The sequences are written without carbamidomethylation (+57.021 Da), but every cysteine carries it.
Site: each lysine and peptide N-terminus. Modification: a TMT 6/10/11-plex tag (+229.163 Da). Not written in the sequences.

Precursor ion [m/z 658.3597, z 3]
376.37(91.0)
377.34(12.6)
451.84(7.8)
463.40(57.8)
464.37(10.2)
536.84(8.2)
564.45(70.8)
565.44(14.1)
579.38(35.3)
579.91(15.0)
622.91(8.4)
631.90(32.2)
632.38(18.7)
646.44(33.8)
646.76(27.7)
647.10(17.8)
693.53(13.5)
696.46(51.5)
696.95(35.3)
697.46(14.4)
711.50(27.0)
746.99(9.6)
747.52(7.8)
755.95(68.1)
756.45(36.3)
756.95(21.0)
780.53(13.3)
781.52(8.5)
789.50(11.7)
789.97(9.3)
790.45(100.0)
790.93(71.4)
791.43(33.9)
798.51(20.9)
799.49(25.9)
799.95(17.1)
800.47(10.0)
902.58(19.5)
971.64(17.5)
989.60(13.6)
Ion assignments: 376.37 = y1, 377.34 = y1 M+1, 451.84 = b6++, 463.40 = y2, 464.37 = y2 M+1, 564.45 = y3, 565.44 = y3 M+1, 579.38 = b8-H2O++, 622.91 = b9-H2O++, 631.90 = b9++, 693.53 = y4-H2O, 696.46 = b10-H2O++, 711.50 = y4, 746.99 = b11-H2O++, 755.95 = b11++, 780.53 = y5-H2O, 789.50 = b5, 790.45 = b12-H2O++, 798.51 = y5, 902.58 = b6, 971.64 = b7-H2O, 989.60 = b7
Possible identities:
#1 ETN(+0.98)TILSWSFTSK [0.90]
Intensity explained: 63% | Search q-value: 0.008 | Measured neutral mass: 1972.057 Da | Stretches of unproven order: E1-I5

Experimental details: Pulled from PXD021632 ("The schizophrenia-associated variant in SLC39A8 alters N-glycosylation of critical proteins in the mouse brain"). Sample conditions: organism: Mus musculus; material: cerebral cortex; time: adult; extract: N-glycopeptides (HILIC and multi-lectin enrichment, PNGase F deglycosylated); fraction: 12. Proteolysis was carried out with trypsin. Mass spectrometer: Orbitrap Fusion Lumos. Fragmentation method: CID. Fragments were measured at unit resolution, so match them within 0.5 m/z.